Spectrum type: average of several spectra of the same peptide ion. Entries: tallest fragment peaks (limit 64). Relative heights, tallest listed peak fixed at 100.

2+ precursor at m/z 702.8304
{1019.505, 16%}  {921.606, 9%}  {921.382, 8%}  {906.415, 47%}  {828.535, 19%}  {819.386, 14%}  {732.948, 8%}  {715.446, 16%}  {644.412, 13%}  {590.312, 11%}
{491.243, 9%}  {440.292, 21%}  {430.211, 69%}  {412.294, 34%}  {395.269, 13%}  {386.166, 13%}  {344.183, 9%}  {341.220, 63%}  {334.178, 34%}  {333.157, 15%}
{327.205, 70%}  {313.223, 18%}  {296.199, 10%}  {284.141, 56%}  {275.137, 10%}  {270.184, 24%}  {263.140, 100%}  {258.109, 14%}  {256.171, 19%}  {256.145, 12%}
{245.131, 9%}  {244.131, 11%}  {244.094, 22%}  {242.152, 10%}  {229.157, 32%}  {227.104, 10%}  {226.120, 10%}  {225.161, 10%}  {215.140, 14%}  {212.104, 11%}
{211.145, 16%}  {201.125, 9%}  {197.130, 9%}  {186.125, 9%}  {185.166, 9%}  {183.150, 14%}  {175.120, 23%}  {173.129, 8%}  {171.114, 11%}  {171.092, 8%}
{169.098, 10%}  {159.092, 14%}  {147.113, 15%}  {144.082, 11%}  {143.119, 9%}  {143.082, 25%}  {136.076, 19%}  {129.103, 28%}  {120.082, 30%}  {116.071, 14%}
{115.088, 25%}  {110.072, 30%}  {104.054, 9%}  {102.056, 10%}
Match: (carb)-VDQLSNDVNAMR
Certainty: very strong, 99%
Mods: carbamylation on the N-terminus; Chemical formula: C55H93N19O22S; Matched intensity: 16%; Protein's organism: Escherichia coli
Fragment assignments: 104.05: imm. M; 115.09: a1; 143.08: b1; 175.12: y1; 258.11: b2; 386.17: b3; 491.24: y4; 590.31: y5; 819.39: y7; 906.42: y8; 1019.51: y9

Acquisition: The sample material stems from Escherichia coli. Ion dissociation was performed by HCD.